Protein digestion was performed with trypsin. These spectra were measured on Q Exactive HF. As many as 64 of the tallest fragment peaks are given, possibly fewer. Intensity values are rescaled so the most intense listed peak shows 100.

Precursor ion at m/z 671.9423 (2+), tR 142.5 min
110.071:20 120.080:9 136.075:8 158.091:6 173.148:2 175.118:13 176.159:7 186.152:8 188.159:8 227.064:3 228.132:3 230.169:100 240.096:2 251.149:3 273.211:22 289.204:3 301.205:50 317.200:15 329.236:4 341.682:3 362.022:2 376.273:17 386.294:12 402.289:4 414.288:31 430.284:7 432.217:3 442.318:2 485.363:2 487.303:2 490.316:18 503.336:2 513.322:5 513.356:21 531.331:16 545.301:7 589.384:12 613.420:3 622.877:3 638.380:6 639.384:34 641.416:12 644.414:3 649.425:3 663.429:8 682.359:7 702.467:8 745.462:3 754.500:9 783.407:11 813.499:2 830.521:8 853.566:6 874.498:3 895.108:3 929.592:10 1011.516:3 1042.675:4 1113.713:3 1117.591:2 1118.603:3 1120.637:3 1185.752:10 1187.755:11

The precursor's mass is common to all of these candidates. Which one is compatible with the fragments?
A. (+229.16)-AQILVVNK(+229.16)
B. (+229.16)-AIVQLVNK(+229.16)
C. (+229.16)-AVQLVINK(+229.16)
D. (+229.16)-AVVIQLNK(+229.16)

Candidate B: (+229.16)-AIVQLVNK(+229.16).

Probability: 99%
Annotation: {"230.169": "intact tag", "301.205": "b1", "414.288": "b2", "273.211": "a1", "513.356": "b3", "490.316": "y2", "376.273": "y1", "641.416": "b4", "589.384": "y3", "386.294": "a2", "929.592": "y6", "754.500": "b5", "830.521": "y5", "702.467": "y4", "663.429": "precursor-17^2", "853.566": "b6", "1042.675": "y7", "228.132": "VQ internal", "613.420": "a4", "813.499": "y5-17", "485.363": "a3"}